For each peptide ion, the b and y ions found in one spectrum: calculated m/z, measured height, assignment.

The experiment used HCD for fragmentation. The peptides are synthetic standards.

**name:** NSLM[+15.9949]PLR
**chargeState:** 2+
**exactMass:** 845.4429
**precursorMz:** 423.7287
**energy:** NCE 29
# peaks
• [175.1190, 28] y1
• [202.0822, 20] b2
• [266.6492, 5] y4²⁺
• [288.2030, 2] y2
• [315.1663, 13] b3
• [323.1913, 3] y5²⁺
• [366.7073, 1] y6²⁺
• [385.2558, 100] y3
• [462.2017, 1] b4
• [532.2912, 49] y4
• [645.3752, 23] y5
• [732.4073, 7] y6
$$$$

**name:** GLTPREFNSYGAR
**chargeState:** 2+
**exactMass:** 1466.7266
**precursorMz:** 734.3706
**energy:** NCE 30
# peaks
• [171.1128, 34] b2
• [175.1190, 100] y1
• [272.1605, 18] b3
• [553.2729, 10] y5
• [598.7940, 57] y10²⁺
• [649.3178, 12] y11²⁺
• [814.3842, 31] y7
• [943.4268, 40] y8
• [1002.5003, 16] b9
• [1165.5636, 39] b10
• [1222.5851, 11] b11
• [1293.6222, 43] b12
$$$$

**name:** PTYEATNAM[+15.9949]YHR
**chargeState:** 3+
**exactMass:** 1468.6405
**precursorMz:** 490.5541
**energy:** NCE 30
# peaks
• [156.5926, 5] y2²⁺
• [175.1190, 72] y1
• [199.1077, 69] b2
• [238.1242, 19] y3²⁺
• [311.6419, 13] y4²⁺
• [312.1779, 45] y2
• [347.1605, 25] y5²⁺
• [362.1711, 20] b3
• [404.1819, 16] y6²⁺
• [454.7058, 28] y7²⁺
• [475.2412, 100] y3
• [554.7457, 28] y9²⁺
• [562.2507, 43] b5
• [622.2766, 57] y4
• [636.2773, 42] y10²⁺
• [663.2985, 13] b6
• [686.8011, 40] y11²⁺
• [693.3137, 50] y5
• [777.3414, 19] b7
• [807.3566, 40] y6
• [848.3785, 10] b8
• [908.4043, 31] y7
• [979.4414, 36] y8
• [1108.4840, 18] y9
$$$$

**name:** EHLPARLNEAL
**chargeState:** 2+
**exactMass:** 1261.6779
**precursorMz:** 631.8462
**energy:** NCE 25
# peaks
• [132.1019, 1] y1
• [203.1390, 3] y2
• [267.1088, 38] b2
• [332.1816, 1] y3
• [380.1928, 56] b3
• [442.2534, 1] y8²⁺
• [446.2245, 1] y4
• [466.2591, 1] b8²⁺
• [498.7955, 1] y9²⁺
• [530.7803, 9] b9²⁺
• [548.2827, 1] b5
• [566.2989, 26] b10²⁺
• [567.3250, 6] y10²⁺
• [704.3839, 1] b6
• [715.4097, 1] y6
• [786.4468, 2] y7
• [817.4679, 1] b7
• [883.4996, 100] y8
• [931.5108, 2] b8
• [996.5837, 30] y9
• [1060.5535, 2] b9
• [1131.5906, 1] b10
$$$$

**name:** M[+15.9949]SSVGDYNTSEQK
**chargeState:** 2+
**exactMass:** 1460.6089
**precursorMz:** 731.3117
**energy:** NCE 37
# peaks
• [147.1128, 8] y1
• [235.0747, 100] b2
• [275.1714, 20] y2
• [322.1067, 15] b3
• [404.2140, 8] y3
• [421.1751, 1] b4
• [491.2460, 30] y4
• [592.2937, 24] y5
• [593.2236, 1] b6
• [706.3366, 19] y6
• [869.4000, 27] y7
• [984.4269, 11] y8
• [1041.4484, 55] y9
• [1140.5167, 16] y10
• [1227.5488, 12] y11
• [1314.5808, 5] y12
$$$$

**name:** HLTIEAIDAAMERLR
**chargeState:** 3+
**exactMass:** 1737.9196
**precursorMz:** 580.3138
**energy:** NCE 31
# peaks
• [175.1190, 7] y1
• [222.6557, 2] y3²⁺
• [251.1503, 47] b2
• [288.2030, 1] y2
• [333.1845, 1] b6²⁺
• [352.1979, 4] b3
• [388.2158, 1] y6²⁺
• [389.7265, 1] b7²⁺
• [423.7343, 25] y7²⁺
• [444.3041, 1] y3
• [465.2820, 1] b4
• [481.2478, 1] y8²⁺
• [482.7585, 1] b9²⁺
• [537.7899, 1] y9²⁺
• [573.3084, 8] y10²⁺
• [594.3246, 2] b5
• [637.8297, 8] y11²⁺
• [665.3617, 3] b6
• [694.3718, 13] y12²⁺
• [704.3872, 1] y5
• [726.3692, 1] b13²⁺
• [744.8956, 100] y13²⁺
• [775.4243, 1] y6
• [778.4457, 1] b7
• [782.9113, 1] b14²⁺
• [801.4376, 32] y14²⁺
• [846.4614, 2] y7
• [893.4727, 2] b8
• [961.4884, 1] y8
• [1074.5724, 1] y9
• [1274.6521, 1] y11
$$$$